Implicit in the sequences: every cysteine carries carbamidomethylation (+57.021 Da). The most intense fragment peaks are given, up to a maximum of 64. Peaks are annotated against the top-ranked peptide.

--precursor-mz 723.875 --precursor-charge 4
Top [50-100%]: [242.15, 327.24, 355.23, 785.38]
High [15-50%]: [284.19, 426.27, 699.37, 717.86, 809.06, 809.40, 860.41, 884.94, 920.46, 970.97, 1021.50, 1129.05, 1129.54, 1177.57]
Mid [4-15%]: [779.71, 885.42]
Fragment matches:
- 884.94: y16²⁺
- 920.46: y17²⁺
- 970.97: y18²⁺
- 1021.50: y19²⁺
- 1129.05: y21²⁺
- 1177.57: y22²⁺
- 785.38: y22³⁺
- 809.06: y23³⁺
- 242.15: b3
- 355.23: b4
- 327.24: a4
- 284.19: internal-GLL
- 809.40: y23³⁺+i
Likeliest peptide: IAGLLAPSQTTAGEADHGKDLATWAEIR 90%
Modified residues: none
Cleavages seen: 9 of 27
Protein match: DNA helicase-related protein (PP_3691, Q88GN0)
Position in protein: 1082-1109
Protein's organism: Pseudomonas putida
Measured neutral mass: 2891.471 Da
Stretches of unproven order: I1-G3, S8-Q9, G13-R28

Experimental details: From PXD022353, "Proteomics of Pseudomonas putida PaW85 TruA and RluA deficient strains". Sample: Pseudomonas putida KT2440. Sample details: strain: PaW85 (KT2440 isogenic); material: whole cells; genotype: rluA deletion; medium: M9 glucose + casamino acids; time: mid-log phase. Proteins were digested with trypsin. The measurements were made on LTQ Orbitrap XL.